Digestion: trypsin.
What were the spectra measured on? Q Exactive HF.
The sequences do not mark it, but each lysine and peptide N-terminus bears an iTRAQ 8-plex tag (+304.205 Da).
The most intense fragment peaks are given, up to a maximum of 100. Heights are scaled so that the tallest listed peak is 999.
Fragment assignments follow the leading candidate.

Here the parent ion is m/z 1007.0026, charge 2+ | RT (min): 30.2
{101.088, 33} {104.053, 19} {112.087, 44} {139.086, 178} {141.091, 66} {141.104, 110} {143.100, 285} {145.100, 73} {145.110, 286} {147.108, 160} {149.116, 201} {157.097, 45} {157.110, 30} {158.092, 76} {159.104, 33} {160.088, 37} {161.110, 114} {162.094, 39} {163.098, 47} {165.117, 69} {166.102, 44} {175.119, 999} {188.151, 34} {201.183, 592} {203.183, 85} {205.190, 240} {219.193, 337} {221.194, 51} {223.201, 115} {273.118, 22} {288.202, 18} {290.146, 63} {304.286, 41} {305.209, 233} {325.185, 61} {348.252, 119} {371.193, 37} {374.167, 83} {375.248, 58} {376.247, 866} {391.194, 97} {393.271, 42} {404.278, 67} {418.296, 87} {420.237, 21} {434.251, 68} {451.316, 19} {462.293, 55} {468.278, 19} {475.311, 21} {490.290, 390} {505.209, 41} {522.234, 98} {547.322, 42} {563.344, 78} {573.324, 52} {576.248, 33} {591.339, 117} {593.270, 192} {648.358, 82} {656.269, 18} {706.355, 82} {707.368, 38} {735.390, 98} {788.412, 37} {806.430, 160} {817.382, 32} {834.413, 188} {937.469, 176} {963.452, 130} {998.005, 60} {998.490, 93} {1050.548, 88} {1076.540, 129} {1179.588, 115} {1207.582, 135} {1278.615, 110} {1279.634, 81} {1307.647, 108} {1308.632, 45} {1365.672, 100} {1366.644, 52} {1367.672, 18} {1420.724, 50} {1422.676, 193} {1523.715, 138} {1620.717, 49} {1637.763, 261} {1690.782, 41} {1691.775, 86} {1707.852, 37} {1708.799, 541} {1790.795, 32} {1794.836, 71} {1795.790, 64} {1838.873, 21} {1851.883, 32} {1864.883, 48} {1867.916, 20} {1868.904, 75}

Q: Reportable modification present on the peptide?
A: No.

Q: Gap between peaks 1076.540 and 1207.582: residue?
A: The two peaks differ by 131.042; this matches methionine (M), residue mass 131.040.

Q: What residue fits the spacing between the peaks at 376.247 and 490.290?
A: Peak-to-peak difference 114.043; matches asparagine (N), residue mass 114.043.

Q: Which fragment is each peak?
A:
175.119 → y1 +R
290.146 → y2 +D
391.194 → y3 +T
522.234 → y4 +M
593.270 → y5 +A
706.355 → y6 +I
834.413 → y7 +Q
963.452 → y8 +E
1076.540 → y9 +L
1207.582 → y10 +M
1278.615 → y11 +A
1365.672 → y12 +S
1422.676 → y13 +G
1523.715 → y14 +T
1637.763 → y15 +N
376.247 → b1 +A
490.290 → b2 +N
591.339 → b3 +T
648.358 → b4 +G
735.390 → b5 +S
806.430 → b6 +A
937.469 → b7 +M
1050.548 → b8 +L
1179.588 → b9 +E
1307.647 → b10 +Q
1420.724 → b11 +I
1838.873 → b15
157.110 → y1-H2O
158.092 → y1-NH3
273.118 → y2-NH3
374.167 → y3-NH3
505.209 → y4-NH3
576.248 → y5-NH3
817.382 → y7-NH3
1620.717 → y15-NH3
573.324 → b3-H2O
788.412 → b6-H2O
348.252 → a1
462.293 → a2
563.344 → a3
998.005 → precursor-H2O++
998.490 → precursor-NH3++
371.193 → int LEQ
104.053 → M immonium
112.087 → R-NH3 immonium

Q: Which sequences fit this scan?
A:
#1 ANTGSAMLEQIAMTDR: very strong

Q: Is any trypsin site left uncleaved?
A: No.

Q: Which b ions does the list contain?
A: b1, b2, b3, b4, b5, b6, b7, b8, b9, b10, b11 and b15.

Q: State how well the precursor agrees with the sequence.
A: -3.3 ppm, based on a calculated m/z of 1007.0060.